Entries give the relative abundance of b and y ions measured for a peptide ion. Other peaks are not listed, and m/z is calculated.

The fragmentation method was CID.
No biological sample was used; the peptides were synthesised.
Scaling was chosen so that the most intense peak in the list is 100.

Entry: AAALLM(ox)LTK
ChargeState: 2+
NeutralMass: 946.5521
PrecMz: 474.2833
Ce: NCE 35
       mz Abundance assignment
  143.081        10      b(2)
  147.113         8      y(1)
  214.119        28      b(3)
  248.160        19      y(2)
  327.203        29      b(4)
  361.245        11      y(3)
  367.728         3    y(6)++
  403.246        45    y(7)++
  438.765         9    y(8)++
  440.287        21      b(5)
  508.280        36      y(4)
  587.322         9      b(6)
  621.364       100      y(5)
  700.406        23      b(7)
  734.448        39      y(6)
  801.454        31      b(8)
  805.485        75      y(7)
  876.522         2      y(8)

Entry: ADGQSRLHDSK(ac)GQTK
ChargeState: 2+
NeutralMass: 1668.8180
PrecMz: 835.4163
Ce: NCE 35
       mz Abundance assignment
  376.219         1      y(3)
  433.241         3      y(4)
  603.346         2      y(5)
  606.328         1   y(10)++
  615.284         2      b(6)
  619.300         5   b(11)++
  647.810         7   b(12)++
  690.378        33      y(6)
  711.840         6   b(13)++
  728.369         5      b(7)
  742.384       100   y(13)++
  762.363         6   b(14)++
  799.898         5   y(14)++
  805.405        13      y(7)
  865.427        10      b(8)
  942.464         5      y(8)
  980.454        39      b(9)
 1067.486         3     b(10)
 1237.592         6     b(11)
 1294.613         3     b(12)
 1422.672         3     b(13)

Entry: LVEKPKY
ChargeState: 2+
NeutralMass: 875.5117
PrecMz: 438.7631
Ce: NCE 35
       mz Abundance assignment
  182.081        13      y(1)
  213.160        28      b(2)
  310.176         5      y(2)
  332.687         4    y(5)++
  342.202         5      b(3)
  348.226         9    b(6)++
  382.221        12    y(6)++
  407.229        18      y(3)
  470.297         2      b(4)
  535.324        10      y(4)
  567.350         3      b(5)
  664.366       100      y(5)
  695.445        17      b(6)
  763.435         9      y(6)

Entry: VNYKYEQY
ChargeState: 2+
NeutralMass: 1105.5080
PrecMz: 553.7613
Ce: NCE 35
       mz Abundance assignment
  182.081        41      y(1)
  214.119        43      b(2)
  253.142         1    b(4)++
  310.140        20      y(2)
  377.182        19      b(3)
  399.195         3    b(6)++
  439.182         8      y(3)
  447.206         4    y(6)++
  463.224        53    b(7)++
  504.227         8    y(7)++
  505.277        11      b(4)
  602.246        14      y(4)
  668.340        19      b(5)
  730.341        29      y(5)
  797.383        66      b(6)
  893.404        98      y(6)
  925.441       100      b(7)
 1007.447        13      y(7)

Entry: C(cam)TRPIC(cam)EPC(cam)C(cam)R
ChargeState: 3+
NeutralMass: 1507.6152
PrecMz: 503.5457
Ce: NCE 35
       mz Abundance assignment
  175.119         3      y(1)
  258.123         1    b(4)++
  262.086         3      b(2)
  296.620        42    y(4)++
  314.665         6    b(5)++
  335.150         5      y(2)
  361.141         4    y(5)++
  394.681        33    b(6)++
  418.187         6      b(3)
  441.157        10    y(6)++
  459.202        78    b(7)++
  495.180        13      y(3)
  497.699        39    y(7)++
  546.225         4    y(8)++
  587.744         2    b(9)++
  592.233       100      y(4)
  624.276        17    y(9)++
  628.324        19      b(5)
  667.759         2   b(10)++
  674.800         3   y(10)++
  721.276        21      y(5)
  788.354         7      b(6)
  881.306         3      y(6)
  917.397        15      b(7)

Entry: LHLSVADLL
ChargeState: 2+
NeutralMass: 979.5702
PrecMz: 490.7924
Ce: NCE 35
       mz Abundance assignment
  245.186        13      y(2)
  251.150         1      b(2)
  360.213        11      y(3)
  364.234         2      b(3)
  368.703         5    b(7)++
  425.245       100    b(8)++
  431.250         9      y(4)
  434.250         4    y(8)++
  451.266         3      b(4)
  530.318         1      y(5)
  550.335         8      b(5)
  621.372        11      b(6)
  730.435         1      y(7)
  736.399        34      b(7)
  849.483        62      b(8)
  867.493         1      y(8)

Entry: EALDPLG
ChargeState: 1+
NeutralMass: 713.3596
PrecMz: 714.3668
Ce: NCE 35
       mz Abundance assignment
  286.176       100      y(3)
  314.171         1      b(3)
  401.203        30      y(4)
  429.198        27      b(4)
  514.287        12      y(5)
  526.251        12      b(5)
  639.335        78      b(6)

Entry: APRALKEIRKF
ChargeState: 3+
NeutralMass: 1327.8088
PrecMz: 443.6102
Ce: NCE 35
       mz Abundance assignment
  166.086        10      y(1)
  255.163         4    b(5)++
  282.187        38    y(4)++
  294.181         6      y(2)
  319.211        26    b(6)++
  325.198         8      b(3)
  346.708        32    y(5)++
  383.732        78    b(7)++
  396.235        10      b(4)
  410.756        20    y(6)++
  450.282        14      y(3)
  502.816         2    y(8)++
  509.319       100      b(5)
  518.325        14    b(9)++
  563.366        80      y(4)
  580.867         6    y(9)++
  582.372        42   b(10)++
  629.393        34   y(10)++
  637.414        56      b(6)
  692.409        78      y(5)
  766.457        16      b(7)
  820.504         4      y(6)

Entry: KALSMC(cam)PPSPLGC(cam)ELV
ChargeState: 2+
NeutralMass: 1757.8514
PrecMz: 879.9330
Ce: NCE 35
       mz Abundance assignment
  313.223         3      b(3)
  360.213         2      y(3)
  400.255         2      b(4)
  520.244         2      y(4)
  531.296        12      b(5)
  535.262         2   b(10)++
  577.265         4      y(5)
  591.804         2   b(11)++
  620.315         5   b(12)++
  690.349         4      y(6)
  691.327        84      b(6)
  700.330         5   b(13)++
  764.852        16   b(14)++
  787.402        38      y(7)
  788.379        20      b(7)
  821.393        69   b(15)++
  885.432         2      b(8)
  971.487         7      y(9)
  972.464        40      b(9)
 1068.539       100     y(10)
 1069.517        54     b(10)
 1182.601        18     b(11)
 1228.570        14     y(11)
 1239.622         6     b(12)
 1359.611         3     y(12)
 1399.653         6     b(13)
 1446.643         6     y(13)
 1528.696         3     b(14)
 1559.727         1     y(14)